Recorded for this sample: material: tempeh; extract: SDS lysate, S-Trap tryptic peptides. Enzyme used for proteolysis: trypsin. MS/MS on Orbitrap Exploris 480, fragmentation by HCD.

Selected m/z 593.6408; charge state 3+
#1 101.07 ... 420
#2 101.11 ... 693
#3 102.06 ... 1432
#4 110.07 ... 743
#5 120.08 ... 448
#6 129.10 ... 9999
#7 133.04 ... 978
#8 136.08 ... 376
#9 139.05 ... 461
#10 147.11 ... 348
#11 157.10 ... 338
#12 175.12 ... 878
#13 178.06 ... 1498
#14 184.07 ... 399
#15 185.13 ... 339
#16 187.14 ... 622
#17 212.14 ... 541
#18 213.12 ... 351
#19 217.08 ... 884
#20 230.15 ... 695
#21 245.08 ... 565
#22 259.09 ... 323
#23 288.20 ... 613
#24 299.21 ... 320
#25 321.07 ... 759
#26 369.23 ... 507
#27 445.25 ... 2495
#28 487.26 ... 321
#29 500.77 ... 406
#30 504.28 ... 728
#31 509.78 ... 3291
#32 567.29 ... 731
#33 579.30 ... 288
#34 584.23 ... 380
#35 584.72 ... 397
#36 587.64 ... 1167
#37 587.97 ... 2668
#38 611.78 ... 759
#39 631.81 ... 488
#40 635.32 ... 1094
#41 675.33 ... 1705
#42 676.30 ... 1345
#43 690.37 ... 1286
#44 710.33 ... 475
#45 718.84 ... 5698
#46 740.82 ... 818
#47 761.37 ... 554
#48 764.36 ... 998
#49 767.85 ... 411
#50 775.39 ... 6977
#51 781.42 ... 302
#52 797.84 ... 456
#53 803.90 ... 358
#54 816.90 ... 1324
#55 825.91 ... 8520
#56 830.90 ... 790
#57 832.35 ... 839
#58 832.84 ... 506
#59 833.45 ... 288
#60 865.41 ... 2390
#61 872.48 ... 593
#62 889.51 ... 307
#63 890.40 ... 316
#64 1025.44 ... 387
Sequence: KTISSEDEPFNLRSR 99%
Mods: none; Molecular formula: C75H123N23O27; Error: +2.6 ppm; Bond coverage: 9 of 14; Observed mass: 1777.901 Da; Order not shown by the fragments: P9-S14
What each peak is: 101.11 a1 | 102.06 immonium E | 120.08 immonium F | 175.12 y1 | 212.14 b2-H2O | 213.12 b2-NH3 | 217.08 int(SE) | 230.15 b2 | 245.08 int(ED) | 445.25 y7++ | 500.77 y8-H2O++ | 509.78 y8++ | 567.29 y9++ | 587.64 prec-H2O+++ | 587.97 prec-NH3+++ | 631.81 y10++ | 675.33 y11++ | 710.33 y12-NH3++ | 718.84 y12++ | 761.37 b7 | 775.39 y13++ | 816.90 y14-H2O++ | 825.91 y14++ | 872.48 y7-NH3 | 889.51 y7